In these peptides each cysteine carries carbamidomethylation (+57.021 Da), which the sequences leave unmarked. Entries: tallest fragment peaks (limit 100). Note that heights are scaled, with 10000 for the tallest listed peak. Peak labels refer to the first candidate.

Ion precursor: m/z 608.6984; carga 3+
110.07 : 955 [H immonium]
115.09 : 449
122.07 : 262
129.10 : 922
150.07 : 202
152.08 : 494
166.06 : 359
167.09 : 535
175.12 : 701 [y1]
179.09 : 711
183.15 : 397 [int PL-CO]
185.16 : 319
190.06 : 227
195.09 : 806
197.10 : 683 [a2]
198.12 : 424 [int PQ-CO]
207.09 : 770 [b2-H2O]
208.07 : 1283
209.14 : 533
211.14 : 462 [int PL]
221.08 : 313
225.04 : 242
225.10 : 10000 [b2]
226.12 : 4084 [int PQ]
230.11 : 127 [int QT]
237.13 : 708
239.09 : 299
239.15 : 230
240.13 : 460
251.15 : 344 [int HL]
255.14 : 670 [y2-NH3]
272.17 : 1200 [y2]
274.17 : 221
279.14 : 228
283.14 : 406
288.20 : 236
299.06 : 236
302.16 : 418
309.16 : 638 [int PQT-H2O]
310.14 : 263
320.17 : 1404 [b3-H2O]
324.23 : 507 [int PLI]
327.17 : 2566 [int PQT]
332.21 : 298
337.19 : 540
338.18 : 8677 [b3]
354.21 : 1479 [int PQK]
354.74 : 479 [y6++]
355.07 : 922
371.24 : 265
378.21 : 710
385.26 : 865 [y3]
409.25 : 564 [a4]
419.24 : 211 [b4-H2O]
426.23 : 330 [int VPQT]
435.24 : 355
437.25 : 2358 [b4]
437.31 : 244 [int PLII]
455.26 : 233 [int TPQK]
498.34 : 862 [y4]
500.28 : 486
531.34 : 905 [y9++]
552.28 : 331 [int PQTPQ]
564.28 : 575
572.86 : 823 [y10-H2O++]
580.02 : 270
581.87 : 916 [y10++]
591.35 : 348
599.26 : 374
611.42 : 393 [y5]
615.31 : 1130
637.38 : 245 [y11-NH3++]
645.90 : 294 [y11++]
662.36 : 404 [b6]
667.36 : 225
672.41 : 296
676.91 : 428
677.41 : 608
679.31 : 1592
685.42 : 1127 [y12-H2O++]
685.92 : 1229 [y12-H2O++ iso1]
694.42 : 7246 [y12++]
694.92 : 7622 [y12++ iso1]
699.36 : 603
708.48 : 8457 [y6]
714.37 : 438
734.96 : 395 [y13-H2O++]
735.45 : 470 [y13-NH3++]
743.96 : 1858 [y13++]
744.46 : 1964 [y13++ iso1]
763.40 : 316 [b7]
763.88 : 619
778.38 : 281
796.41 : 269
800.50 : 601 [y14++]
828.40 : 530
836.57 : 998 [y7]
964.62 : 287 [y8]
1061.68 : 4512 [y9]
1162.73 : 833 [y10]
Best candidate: SHLVPQTPQKPLIIPR
P(correct): 0.99
PTMs: none; Chemical formula: C84H142N24O21; Calculated monoisotopic mass: 1823.0781 Da; Precursor error: -2.6 ppm; Cleavages seen: 14 of 15; Protein match: Leucine-rich repeat transmembrane neuronal protein 4 (LRRTM4, Q86VH4); Taxon: Homo sapiens; Order taken from the database: S1-H2

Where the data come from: Derived from Homo sapiens. Peptides were generated by digestion with trypsin. Which fragmentation method? HCD.